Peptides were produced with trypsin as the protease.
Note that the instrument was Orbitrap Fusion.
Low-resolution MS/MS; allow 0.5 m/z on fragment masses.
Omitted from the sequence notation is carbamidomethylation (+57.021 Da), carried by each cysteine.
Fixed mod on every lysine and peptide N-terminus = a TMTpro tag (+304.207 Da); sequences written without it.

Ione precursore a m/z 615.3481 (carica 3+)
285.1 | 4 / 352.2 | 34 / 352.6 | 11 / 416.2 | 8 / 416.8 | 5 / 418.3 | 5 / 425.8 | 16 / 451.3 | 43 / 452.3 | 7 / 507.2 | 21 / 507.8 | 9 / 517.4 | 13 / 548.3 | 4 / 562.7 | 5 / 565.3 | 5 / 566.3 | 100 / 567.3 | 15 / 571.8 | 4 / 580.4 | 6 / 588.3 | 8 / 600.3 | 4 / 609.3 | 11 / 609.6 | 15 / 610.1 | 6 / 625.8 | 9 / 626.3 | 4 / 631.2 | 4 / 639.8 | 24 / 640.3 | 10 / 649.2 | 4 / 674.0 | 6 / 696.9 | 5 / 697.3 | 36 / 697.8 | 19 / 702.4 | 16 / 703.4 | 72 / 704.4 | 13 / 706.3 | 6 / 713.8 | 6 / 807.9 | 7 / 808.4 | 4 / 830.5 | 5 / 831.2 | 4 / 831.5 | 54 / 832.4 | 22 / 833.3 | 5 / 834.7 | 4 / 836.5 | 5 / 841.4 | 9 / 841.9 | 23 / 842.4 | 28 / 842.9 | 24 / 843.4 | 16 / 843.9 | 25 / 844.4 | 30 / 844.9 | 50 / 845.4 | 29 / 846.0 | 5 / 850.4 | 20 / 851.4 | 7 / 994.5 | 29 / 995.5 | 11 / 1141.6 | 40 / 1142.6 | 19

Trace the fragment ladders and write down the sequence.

From precursor m/z 615.3481 and charge 3+, the neutral mass comes to 1843.022 Da.

y series, reading in from the C-terminus, initial value water plus a proton (19.018):
y1 451.3: +432.3 = K(+304.21)
y2 566.3: +115.0 = D
y3 703.4: +137.1 = H
y4 850.4: +147.0 = F
Whole peptide (MH+) minus the last y ion: 993.6 = a stretch of undetermined residues

b ions in order from the N-terminus, measured from a proton (1.007):
b1 418.3: +417.3 = L/I with the terminal +304.21
b2 517.4: +99.1 = V
b3 588.3: +70.9 = A
b4 702.4: +114.1 = N
b5 831.5: +129.1 = E
b6 994.5: +163.0 = Y
b7 1141.6: +147.1 = F
The gap from the last b ion to the whole peptide (MH+, less water) is 684.4, which corresponds to a stretch of undetermined residues

The peptide that matches is LVANEYFHDK, with a calculated mass of 1843.013 Da. The steps do not tell L from I, so the letters chosen there are not shown by the ladders.

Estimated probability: 99%
Fragment matches: y2 = 566.3, y3 = 703.4, b5 = 831.5, y1 = 451.3, b7 = 1141.6, b9^2+ = 697.3, y3^2+ = 352.2, b6 = 994.5, b8^2+ = 639.8, y5^2+ = 507.2, y4 = 850.4, y4^2+ = 425.8, b4 = 702.4, precursor-H2O^3+ = 609.6, y2 isotope = 567.3, y3 isotope = 704.4, b2 = 517.4, b6 isotope = 995.5, b3 = 588.3, b5^2+ = 416.2, y4 isotope = 851.4, y1 isotope = 452.3, y9^2+ = 713.8, b1 = 418.3, y2-H2O = 548.3